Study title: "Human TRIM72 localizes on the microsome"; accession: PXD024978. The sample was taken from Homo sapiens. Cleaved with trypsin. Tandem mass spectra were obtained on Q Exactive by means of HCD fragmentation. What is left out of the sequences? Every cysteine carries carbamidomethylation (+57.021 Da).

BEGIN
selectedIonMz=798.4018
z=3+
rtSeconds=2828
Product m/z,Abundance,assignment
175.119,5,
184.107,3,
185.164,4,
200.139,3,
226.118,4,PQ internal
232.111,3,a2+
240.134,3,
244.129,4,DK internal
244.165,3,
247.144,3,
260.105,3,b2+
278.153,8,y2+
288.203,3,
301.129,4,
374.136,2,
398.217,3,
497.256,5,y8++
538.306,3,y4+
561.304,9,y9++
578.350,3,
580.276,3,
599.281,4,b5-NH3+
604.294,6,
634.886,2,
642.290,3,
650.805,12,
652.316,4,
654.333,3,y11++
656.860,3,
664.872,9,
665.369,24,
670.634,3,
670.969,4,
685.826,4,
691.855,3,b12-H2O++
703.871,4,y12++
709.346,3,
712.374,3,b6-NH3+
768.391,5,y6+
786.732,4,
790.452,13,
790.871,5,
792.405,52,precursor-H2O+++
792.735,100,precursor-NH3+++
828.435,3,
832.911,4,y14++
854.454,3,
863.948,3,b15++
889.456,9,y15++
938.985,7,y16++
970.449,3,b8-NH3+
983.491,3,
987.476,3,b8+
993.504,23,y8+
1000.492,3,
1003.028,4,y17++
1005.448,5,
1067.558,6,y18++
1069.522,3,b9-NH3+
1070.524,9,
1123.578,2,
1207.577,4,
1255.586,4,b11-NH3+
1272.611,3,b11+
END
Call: QMEKVLEEVADKPQTEFLMK (high)
Modified residues: none | Theoretical neutral mass: 2392.2018 Da | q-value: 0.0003 | Order not shown by the fragments: Q1-M2, A10-D11, P13-Q14, F17-L18, M19-K20